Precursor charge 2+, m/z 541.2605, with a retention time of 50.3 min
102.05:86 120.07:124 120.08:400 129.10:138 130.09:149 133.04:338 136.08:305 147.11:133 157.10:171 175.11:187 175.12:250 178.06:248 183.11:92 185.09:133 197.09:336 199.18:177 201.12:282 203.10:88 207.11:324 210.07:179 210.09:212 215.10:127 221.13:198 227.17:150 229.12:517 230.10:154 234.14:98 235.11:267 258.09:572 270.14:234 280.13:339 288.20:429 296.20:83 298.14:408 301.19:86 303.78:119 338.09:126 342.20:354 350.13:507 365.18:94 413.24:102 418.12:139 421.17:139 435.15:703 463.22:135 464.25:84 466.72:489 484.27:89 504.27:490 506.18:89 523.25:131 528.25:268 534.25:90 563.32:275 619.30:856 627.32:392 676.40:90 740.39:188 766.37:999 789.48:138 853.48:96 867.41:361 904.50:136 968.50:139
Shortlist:
* (ac)-ATTFDSELR: 99%
Modified residues: acetylation on the N-terminus
Calculated monoisotopic mass: 1080.5088 Da
Cleavages seen: 6 of 8
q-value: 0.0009
Precursor neutral mass: 1080.506 Da
Annotation: 766.37 is y6; 619.30 is y5; 350.13 is int. FDS; 504.27 is y4; 288.20 is y2; 298.14 is b3-H2O; 120.08 is imm F; 867.41 is y7; 197.09 is b2-H2O; 175.12 is y1; 463.22 is b4; 215.10 is b2; 102.05 is imm E

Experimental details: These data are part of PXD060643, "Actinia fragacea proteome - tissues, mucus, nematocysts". Sample organism: Actinia fragacea. SDT lysis with sonication (tissues homogenised), FASP with trypsin digestion, C18 desalting; nano-LC-MS/MS on PepMap C18 column, Q Exactive HF, positive mode, data-dependent top-15 acquisition. Recorded for this sample: extract: SDT buffer protein extract, trypsin digest. Protease for the digest: trypsin. The instrument was Q Exactive HF, and the fragmentation method was HCD.